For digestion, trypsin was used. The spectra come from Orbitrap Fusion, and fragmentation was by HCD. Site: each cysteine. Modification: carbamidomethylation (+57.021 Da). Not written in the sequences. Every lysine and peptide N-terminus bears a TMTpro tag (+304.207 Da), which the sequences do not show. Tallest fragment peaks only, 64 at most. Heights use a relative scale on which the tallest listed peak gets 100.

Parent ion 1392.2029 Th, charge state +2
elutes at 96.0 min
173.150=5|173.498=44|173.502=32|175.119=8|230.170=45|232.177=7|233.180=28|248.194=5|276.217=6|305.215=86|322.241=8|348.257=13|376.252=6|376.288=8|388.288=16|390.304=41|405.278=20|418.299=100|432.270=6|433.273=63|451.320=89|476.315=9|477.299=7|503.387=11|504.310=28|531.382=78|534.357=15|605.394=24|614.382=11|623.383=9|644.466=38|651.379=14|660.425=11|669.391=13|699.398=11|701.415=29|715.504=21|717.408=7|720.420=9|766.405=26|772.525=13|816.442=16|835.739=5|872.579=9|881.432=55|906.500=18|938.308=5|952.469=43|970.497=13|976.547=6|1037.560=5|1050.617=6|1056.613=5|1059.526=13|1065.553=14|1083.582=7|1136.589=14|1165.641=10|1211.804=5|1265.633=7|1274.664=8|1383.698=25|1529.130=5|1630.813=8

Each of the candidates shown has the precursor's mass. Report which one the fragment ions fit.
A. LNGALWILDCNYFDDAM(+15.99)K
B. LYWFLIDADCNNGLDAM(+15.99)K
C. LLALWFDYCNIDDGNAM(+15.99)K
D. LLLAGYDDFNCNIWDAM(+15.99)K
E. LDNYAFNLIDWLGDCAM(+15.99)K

(D)
b and y ion matches: 3 for A, 3 for B, 5 for C, 11 for D and 3 for E.

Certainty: 99%
What each peak is: 305.215 whole tag | 390.304 a1 | 418.299 b1 | 451.320 y1 | 503.387 a2 | 531.382 b2 | 534.357 y2-64 | 605.394 y3-64 | 644.466 b3 | 651.379 y3-18 | 669.391 y3 | 715.504 b4 | 720.420 y4-64 | 766.405 y4-18 | 772.525 b5 | 906.500 y5-64 | 970.497 y5 | 1050.617 b7 | 1083.582 y6 | 1165.641 b8 | 1383.698 parent-17^2